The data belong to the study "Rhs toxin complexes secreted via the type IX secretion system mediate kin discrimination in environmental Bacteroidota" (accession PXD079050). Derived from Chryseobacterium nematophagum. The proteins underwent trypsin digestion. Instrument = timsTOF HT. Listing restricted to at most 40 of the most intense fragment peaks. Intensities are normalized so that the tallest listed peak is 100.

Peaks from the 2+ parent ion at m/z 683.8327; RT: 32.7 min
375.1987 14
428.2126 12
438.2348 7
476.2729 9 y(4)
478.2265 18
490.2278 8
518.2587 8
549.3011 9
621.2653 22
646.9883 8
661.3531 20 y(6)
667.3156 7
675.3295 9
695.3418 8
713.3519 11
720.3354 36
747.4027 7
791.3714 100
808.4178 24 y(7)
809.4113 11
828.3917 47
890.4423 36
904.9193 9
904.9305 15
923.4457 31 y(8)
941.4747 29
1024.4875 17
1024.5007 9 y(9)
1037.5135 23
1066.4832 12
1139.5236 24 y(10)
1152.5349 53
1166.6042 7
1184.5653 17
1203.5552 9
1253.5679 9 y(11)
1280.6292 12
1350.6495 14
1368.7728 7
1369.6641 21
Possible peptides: {"LNDTDFNAESLK": 0.99}
Formula: C58H91N15O23; Precursor mass error: +7.0 ppm; Bond coverage: 7 of 11; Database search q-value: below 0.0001; Source protein: Glutamate--tRNA ligase (gltX, A0A3M7L6E8); Protein positions: 505-516; Protein's organism: Chryseobacterium nematophagum; Residues the ladder does not order: N7-A8, E9-K12
Further peaks fit a co-eluting peptide: SKDFVAVMDEAR (2+), giving 375.20 y(3); 490.23 y(4); 621.27 y(5); 720.34 y(6); 747.40 b(7); 791.37 y(7); 890.44 y(8); 1037.51 y(9); 1152.53 y(10); 1280.63 y(11)